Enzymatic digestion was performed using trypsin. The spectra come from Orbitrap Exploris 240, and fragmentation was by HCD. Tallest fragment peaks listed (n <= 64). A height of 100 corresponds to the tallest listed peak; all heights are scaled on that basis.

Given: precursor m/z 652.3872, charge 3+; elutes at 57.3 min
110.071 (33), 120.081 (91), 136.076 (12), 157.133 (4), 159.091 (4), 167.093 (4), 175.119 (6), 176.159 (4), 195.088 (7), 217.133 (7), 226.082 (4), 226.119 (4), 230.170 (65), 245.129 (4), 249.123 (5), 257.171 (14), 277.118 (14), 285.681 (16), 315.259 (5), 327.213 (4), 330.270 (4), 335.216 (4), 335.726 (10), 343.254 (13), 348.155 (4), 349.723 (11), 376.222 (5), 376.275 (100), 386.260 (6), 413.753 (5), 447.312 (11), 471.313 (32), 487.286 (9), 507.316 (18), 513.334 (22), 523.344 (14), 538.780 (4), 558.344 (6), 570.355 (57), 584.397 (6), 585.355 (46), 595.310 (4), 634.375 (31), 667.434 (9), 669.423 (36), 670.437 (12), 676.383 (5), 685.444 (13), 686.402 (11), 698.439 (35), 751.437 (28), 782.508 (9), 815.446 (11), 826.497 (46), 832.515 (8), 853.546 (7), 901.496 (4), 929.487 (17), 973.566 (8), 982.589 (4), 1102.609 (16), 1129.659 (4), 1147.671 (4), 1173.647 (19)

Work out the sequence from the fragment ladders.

Neutral mass 1954.140 Da (precursor m/z 652.3872, 3+).

The y series is read from the C-terminus and starts from water plus a proton (19.018):
y1 376.275: +357.257 = K(+229.16)
y2 513.334: +137.059 = H
y3 570.355: +57.021 = G
y4 669.423: +99.068 = V
y5 782.508: +113.085 = L/I
y6 853.546: +71.038 = A
y7 982.589: +129.043 = E
y8 1129.659: +147.070 = F
Going from the last y ion to the whole peptide (MH+): 825.49 = a stretch that the mass alone does not identify

We read the b series from the N-terminus, starting from a proton (1.007):
b1 343.254: +342.247 = L/I with the terminal +229.16
b2 471.313: +128.059 = Q
b3 585.355: +114.042 = N
b4 698.439: +113.084 = L/I
b5 826.497: +128.058 = Q
b6 973.566: +147.069 = F
b7 1102.609: +129.043 = E
b8 1173.647: +71.038 = A

Calculated mass 1954.141 Da; matched peptide (+229.16)-IQNIQFEAIVGHK(+229.16). The steps do not tell L from I, so the letters chosen there are not shown by the ladders.

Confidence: firm
Marked peaks: 376.275 -> y1, 513.334 -> y2, 257.171 -> y2(2+), 570.355 -> y3, 285.681 -> y3(2+), 669.423 -> y4, 335.216 -> y4(2+), 782.508 -> y5, 853.546 -> y6, 982.589 -> y7, 1129.659 -> y8, 343.254 -> b1, 471.313 -> b2, 585.355 -> b3, 698.439 -> b4, 826.497 -> b5, 973.566 -> b6, 1102.609 -> b7, 1173.647 -> b8, 315.259 -> a1, 167.093 -> int(GH-28), 195.088 -> int(GH), 249.123 -> int(FE-28), 277.118 -> int(FE), 348.155 -> int(FEA), 110.071 -> immonium H, 120.081 -> immonium F, 230.170 -> intact tag